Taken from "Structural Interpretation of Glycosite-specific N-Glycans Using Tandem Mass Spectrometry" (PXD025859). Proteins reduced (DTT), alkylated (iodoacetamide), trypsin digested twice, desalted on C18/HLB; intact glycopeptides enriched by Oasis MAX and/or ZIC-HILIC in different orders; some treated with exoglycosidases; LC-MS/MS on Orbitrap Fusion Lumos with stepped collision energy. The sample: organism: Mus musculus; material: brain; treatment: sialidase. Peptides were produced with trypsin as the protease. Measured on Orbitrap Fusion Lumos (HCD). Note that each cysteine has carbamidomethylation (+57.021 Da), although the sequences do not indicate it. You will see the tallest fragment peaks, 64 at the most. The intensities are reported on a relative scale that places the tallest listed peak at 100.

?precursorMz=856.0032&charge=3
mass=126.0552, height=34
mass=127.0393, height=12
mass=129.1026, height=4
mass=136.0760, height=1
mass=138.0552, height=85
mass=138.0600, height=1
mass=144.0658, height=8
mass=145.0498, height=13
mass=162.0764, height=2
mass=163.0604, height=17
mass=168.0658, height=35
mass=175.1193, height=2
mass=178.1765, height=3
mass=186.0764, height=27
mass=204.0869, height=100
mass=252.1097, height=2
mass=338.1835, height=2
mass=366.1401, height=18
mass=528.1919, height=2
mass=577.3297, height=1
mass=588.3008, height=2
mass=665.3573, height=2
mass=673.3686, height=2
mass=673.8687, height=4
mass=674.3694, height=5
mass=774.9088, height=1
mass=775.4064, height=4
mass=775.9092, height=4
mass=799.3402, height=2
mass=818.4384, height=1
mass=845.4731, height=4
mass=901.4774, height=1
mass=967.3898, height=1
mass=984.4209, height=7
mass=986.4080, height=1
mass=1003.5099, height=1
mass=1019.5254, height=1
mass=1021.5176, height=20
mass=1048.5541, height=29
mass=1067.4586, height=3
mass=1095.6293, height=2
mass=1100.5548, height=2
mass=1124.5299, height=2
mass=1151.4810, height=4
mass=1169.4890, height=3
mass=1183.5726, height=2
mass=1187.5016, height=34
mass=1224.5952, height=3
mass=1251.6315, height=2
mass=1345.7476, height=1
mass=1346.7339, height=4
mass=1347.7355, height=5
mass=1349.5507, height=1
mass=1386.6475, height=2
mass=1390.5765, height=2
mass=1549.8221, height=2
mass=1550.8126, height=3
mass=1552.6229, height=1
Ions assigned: 175.1193 y1 +R, 338.1835 y2 +Y, 799.3402 y6, 138.0552 oxonium HexNAc fragment, 144.0658 oxonium HexNAc fragment, 168.0658 oxonium HexNAc-2H2O, 186.0764 oxonium HexNAc-H2O, 204.0869 oxonium HexNAc, 366.1401 oxonium HexHexNAc, 528.1919 oxonium Hex2HexNAc, 984.4209 Y0, 1187.5016 Y1, 1390.5765 Y2, 1552.6229 Y3, 136.0760 imm Y
Hits:
1. NASNMEYR carrying about 1582 Da of N-glycan of unsettled composition, 90%